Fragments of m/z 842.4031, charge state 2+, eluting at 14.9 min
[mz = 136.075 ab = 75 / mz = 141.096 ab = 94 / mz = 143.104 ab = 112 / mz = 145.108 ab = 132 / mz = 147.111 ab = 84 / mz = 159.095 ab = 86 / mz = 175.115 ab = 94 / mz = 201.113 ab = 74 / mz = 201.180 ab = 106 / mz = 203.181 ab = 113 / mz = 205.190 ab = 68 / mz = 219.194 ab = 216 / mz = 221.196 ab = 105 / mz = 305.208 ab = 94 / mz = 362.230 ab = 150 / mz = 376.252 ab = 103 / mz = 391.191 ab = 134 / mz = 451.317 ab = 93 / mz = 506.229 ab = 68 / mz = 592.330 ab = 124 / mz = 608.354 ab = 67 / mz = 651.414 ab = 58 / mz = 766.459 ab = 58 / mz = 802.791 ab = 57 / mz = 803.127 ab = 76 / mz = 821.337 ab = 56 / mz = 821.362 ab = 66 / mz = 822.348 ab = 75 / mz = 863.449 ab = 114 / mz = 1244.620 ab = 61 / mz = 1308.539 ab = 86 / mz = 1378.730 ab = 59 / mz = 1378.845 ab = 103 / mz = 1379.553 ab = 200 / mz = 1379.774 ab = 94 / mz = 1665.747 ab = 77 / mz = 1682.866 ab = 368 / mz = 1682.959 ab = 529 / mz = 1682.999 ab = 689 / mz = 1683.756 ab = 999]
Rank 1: [iTRAQ8plex]-ATDVGDWEDSER
Est. probability: 90%
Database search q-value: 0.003; Neutral mass: 1682.792 Da; Residues the ladder does not order: T2-D3, V4-D6, W7-E8, S10-R12
Ions assigned:
[mz = 136.075 ab = 75 label = unassigned / mz = 141.096 ab = 94 label = unassigned / mz = 143.104 ab = 112 label = unassigned / mz = 145.108 ab = 132 label = unassigned / mz = 147.111 ab = 84 label = unassigned / mz = 159.095 ab = 86 label = Imm-W / mz = 175.115 ab = 94 label = unassigned / mz = 201.113 ab = 74 label = unassigned / mz = 201.180 ab = 106 label = unassigned / mz = 203.181 ab = 113 label = unassigned / mz = 205.190 ab = 68 label = unassigned / mz = 219.194 ab = 216 label = unassigned / mz = 221.196 ab = 105 label = unassigned / mz = 305.208 ab = 94 label = unassigned / mz = 362.230 ab = 150 label = unassigned / mz = 376.252 ab = 103 label = b1 / mz = 391.191 ab = 134 label = y3 / mz = 451.317 ab = 93 label = unassigned / mz = 506.229 ab = 68 label = y4 / mz = 592.330 ab = 124 label = b3 / mz = 608.354 ab = 67 label = unassigned / mz = 651.414 ab = 58 label = unassigned / mz = 766.459 ab = 58 label = unassigned / mz = 802.791 ab = 57 label = unassigned / mz = 803.127 ab = 76 label = unassigned / mz = 821.337 ab = 56 label = y6 / mz = 821.362 ab = 66 label = unassigned / mz = 822.348 ab = 75 label = unassigned / mz = 863.449 ab = 114 label = b6 / mz = 1244.620 ab = 61 label = unassigned / mz = 1308.539 ab = 86 label = y11 / mz = 1378.730 ab = 59 label = unassigned / mz = 1378.845 ab = 103 label = unassigned / mz = 1379.553 ab = 200 label = unassigned / mz = 1379.774 ab = 94 label = unassigned / mz = 1665.747 ab = 77 label = unassigned / mz = 1682.866 ab = 368 label = unassigned / mz = 1682.959 ab = 529 label = unassigned / mz = 1682.999 ab = 689 label = unassigned / mz = 1683.756 ab = 999 label = unassigned]

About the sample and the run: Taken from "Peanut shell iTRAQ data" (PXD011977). Source species: Arachis hypogaea. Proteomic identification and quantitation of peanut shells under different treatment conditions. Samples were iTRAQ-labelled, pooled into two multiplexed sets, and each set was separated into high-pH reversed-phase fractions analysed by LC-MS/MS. Sample conditions: run type: fraction series; material: shell; extract: high-pH reversed-phase peptide fraction; itraq channels: mixed treatment conditions. Enzyme: trypsin. The instrument used was TripleTOF 5600.